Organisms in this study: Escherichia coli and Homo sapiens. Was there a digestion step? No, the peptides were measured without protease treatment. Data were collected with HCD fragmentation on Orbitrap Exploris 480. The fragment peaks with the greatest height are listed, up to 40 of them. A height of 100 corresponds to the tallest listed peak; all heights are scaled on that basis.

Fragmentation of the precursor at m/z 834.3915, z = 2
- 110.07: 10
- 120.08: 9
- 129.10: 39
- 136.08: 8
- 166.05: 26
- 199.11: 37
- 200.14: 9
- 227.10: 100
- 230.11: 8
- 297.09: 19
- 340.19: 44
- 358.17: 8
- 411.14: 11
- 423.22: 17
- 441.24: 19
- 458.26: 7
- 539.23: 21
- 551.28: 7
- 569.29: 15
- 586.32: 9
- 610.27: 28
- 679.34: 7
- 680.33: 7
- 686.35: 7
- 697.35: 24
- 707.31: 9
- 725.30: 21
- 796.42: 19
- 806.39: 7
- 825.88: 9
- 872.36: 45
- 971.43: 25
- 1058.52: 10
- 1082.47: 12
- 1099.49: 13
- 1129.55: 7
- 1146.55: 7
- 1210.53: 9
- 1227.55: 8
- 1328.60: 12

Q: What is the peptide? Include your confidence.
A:
1. PELTQQVFDAKNMM[+15.9949] | 0.99

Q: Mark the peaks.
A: immonium F at 120.08 | y1 at 166.05 | a2 at 199.11 | internal-AK at 200.14 | b2 at 227.10 | internal-TQ at 230.11 | y2 at 297.09 | b3 at 340.19 | internal-TQQ at 358.17 | y3 at 411.14 | b4-18 at 423.22 | b4 at 441.24 | y4 at 539.23 | b5-18 at 551.28 | b5 at 569.29 | y5 at 610.27 | b6-18 at 679.34 | b6-17 at 680.33 | b12^2 at 686.35 | b6 at 697.35 | y6 at 725.30 | b7 at 796.42 | p-17^2 at 825.88 | y7 at 872.36 | y8 at 971.43 | b9 at 1058.52 | y9-17 at 1082.47 | y9 at 1099.49 | b10 at 1129.55 | y10-17 at 1210.53 | y10 at 1227.55 | y11 at 1328.60

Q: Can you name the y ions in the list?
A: y1, y2, y3, y4, y5, y6, y7, y8, y9, y10 and y11.